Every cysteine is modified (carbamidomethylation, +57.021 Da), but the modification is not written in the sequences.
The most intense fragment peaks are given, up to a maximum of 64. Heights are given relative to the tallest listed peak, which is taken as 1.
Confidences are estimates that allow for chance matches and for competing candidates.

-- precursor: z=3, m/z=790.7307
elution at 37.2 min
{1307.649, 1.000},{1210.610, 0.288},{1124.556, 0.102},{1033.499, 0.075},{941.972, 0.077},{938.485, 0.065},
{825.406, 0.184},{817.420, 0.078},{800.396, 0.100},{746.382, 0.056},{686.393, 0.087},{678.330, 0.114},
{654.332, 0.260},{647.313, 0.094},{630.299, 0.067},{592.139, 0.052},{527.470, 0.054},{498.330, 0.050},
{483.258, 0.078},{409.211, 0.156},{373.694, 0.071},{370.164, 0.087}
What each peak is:
- 1307.649: y12+
- 1210.610: y11+
- 654.332: y12++
- 825.406: y7+
- 678.330: y6+
- 800.396: b8-NH3+
- 647.313: b6+
- 483.258: PSGQI internal
- 817.420: b8+
- 630.299: b6-NH3+
- 938.485: y8+
- 746.382: b7+
Suggested sequence: QVAANYVAM(ox)VPSGQIFDSSLEK
ID confidence: 90%
Modified residues: oxidation on M9
Monoisotopic mass: 2369.1573 Da
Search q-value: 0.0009
Measured neutral mass: 2369.170 Da

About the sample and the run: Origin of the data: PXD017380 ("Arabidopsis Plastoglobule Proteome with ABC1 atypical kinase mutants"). The sample analysed here came from Arabidopsis thaliana. Sample conditions: strain: Col-0; time: 2.5 weeks growth; medium: soil, 16 hour photoperiod. The proteins underwent trypsin digestion. Acquisition was done on Q Exactive.